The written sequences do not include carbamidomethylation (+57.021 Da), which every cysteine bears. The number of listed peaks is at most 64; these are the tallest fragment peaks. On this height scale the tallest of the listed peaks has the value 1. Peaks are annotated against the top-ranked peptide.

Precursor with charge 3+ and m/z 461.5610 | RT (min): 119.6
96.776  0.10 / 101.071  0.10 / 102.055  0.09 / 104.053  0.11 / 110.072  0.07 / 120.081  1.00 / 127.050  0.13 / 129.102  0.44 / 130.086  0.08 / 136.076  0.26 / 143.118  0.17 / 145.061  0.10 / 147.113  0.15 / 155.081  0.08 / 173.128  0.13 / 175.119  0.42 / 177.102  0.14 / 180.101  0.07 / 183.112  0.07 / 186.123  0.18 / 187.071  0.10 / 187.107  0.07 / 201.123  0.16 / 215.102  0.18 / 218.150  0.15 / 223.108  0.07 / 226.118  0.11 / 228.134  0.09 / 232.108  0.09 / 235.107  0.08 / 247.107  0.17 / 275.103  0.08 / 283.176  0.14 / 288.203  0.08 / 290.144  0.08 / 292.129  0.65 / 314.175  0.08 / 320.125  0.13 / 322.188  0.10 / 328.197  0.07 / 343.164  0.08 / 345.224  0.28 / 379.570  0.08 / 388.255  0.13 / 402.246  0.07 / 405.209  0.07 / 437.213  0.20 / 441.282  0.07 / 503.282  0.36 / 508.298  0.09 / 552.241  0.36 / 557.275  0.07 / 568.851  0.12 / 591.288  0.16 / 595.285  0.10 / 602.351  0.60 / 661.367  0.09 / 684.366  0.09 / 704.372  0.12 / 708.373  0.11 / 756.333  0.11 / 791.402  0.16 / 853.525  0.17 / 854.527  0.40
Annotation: 175.12 [y1], 290.14 [y2], 437.21 [y3], 552.24 [y4], 756.33 [y6], 328.20 [b3], 441.28 [b4], 314.18 [b6++], 684.37 [b7], 183.11 [b2-NH3], 320.13 [int(GFD)], 101.07 [imm Q], 102.06 [imm E], 120.08 [imm F]
Candidates, best first:
- KAQLGEGFDFDR (very high, 99%)
Modified residues: none | Calculated mass: 1381.6626 Da | Precursor mass error: -1.1 ppm | Bond coverage: 8 of 11 | Neutral mass: 1381.661 Da | Residues whose order the peaks leave open: K1-Q3, G5-E6

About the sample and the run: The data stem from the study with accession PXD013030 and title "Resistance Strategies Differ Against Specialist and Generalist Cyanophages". Conditions of this sample: organism: Synechococcus; treatment: cyanophage infection. Digested with trypsin. Which instrument and fragmentation? Q Exactive and HCD.